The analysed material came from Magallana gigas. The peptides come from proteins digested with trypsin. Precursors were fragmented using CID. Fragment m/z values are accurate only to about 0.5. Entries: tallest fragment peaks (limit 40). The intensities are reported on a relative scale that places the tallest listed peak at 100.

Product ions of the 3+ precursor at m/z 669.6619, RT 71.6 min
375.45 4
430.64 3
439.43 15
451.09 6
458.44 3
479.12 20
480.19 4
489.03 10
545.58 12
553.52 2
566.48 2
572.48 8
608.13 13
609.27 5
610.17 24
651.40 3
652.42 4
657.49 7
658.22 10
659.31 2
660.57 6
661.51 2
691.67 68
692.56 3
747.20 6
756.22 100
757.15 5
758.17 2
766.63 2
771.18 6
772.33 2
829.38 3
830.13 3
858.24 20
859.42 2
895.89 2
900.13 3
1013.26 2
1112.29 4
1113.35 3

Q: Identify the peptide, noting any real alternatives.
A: EYGFEYELVQYKWPR (prob. 0.99)

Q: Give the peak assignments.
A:
458.44	y3+
375.45	y5++
439.43	y6++
489.03	y7++
545.58	y8++
610.17	y9++
691.67	y10++
756.22	y11++
829.38	y12++
858.24	y13++
572.48	y13+++
479.12	b4-H2O+
608.13	b5-H2O+
480.19	b4-H2O+ isotope
609.27	b5-H2O+ isotope

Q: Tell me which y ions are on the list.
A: y3, y5, y6, y7, y8, y9, y10, y11, y12 and y13.

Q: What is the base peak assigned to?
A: The peak at m/z 756.22 is the ion y11++, which here means the last 11 residues (EYELVQYKWPR), charge 2+.